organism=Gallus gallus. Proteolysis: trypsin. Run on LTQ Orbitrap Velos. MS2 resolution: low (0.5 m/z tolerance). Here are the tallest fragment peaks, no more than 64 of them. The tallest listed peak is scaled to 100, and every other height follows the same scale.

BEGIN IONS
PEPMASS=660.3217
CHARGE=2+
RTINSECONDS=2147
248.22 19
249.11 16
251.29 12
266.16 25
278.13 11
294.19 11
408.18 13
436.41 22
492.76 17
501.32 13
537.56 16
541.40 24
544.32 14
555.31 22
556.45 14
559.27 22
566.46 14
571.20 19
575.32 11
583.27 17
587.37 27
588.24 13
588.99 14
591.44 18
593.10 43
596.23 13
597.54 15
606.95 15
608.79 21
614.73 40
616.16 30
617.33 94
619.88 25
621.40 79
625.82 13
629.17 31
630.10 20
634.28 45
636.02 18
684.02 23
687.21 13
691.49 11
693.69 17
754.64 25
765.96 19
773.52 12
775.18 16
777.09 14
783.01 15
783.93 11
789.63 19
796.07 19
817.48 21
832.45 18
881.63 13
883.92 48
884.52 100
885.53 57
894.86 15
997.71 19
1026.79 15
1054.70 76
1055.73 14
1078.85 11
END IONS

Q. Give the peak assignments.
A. y2 +FK at 294.19, y7 at 884.52, y8 +L at 997.71, y9 +G at 1054.70, b2 +HQ at 266.16, b4 +GL at 436.41, b2-H2O at 248.22, y3 or a4 at 408.18, y7 isotope at 885.53, y9 isotope at 1055.73

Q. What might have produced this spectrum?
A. HQGLPESYNFK [99%]

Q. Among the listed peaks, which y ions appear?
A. y2, y7, y8 and y9.

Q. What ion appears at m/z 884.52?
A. m/z 884.52 is due to y7, that is, the last 7 residues (PESYNFK), charge 1+.

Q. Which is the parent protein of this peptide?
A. Phospholipase B-like (PLBD1, A0A8V0Y3T8), residues 571 to 581.

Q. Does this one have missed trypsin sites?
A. Count: 0.